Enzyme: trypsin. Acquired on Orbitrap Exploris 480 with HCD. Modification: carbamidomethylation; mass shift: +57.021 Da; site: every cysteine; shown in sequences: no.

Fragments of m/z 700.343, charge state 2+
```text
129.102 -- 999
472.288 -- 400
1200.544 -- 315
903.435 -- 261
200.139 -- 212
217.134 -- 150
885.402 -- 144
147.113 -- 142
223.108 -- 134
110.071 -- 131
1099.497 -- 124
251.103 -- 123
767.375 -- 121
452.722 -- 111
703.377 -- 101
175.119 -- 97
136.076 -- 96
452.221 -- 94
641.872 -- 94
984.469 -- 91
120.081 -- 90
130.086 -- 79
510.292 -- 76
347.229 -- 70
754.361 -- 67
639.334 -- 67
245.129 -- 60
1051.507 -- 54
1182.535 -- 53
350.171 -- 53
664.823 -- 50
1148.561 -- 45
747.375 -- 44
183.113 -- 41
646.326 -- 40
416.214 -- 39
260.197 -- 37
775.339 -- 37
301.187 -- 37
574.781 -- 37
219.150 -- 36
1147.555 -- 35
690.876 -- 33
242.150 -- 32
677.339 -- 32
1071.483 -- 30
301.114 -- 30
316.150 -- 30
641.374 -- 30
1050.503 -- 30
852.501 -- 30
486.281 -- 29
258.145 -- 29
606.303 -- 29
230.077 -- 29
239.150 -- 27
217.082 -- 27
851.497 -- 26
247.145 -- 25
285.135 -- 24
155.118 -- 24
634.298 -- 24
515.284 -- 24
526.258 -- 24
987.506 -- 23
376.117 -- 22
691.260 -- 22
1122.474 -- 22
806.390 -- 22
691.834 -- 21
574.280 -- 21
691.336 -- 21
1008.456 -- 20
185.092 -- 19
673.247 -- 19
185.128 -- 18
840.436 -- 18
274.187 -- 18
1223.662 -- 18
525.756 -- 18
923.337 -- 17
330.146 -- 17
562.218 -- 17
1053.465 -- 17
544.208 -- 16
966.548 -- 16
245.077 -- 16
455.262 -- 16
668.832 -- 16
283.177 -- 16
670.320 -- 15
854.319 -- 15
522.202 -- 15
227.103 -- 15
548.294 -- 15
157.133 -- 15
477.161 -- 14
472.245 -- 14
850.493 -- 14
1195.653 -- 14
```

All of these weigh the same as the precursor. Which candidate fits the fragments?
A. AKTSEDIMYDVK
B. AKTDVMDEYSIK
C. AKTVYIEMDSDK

The answer is B.

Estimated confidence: almost certain
Ion assignments:
* 147.113 = y1
* 260.197 = y2
* 347.229 = y3
* 510.292 = y4
* 639.334 = y5
* 754.361 = y6
* 885.402 = y7
* 984.469 = y8
* 1099.497 = y9
* 1200.544 = y10
* 664.823 = y11^2
* 200.139 = b2
* 301.187 = b3
* 416.214 = b4
* 515.284 = b5
* 646.326 = b6
* 1053.465 = b9
* 129.102 = y1-18
* 130.086 = y1-17
* 1182.535 = y10-18
* 183.113 = b2-17
* 283.177 = b3-18
* 1122.474 = b10-18
* 691.336 = precursor-18^2
* 691.834 = precursor-17^2
* 316.150 = int. TDV
* 376.117 = int. MDE
* 136.076 = imm. Y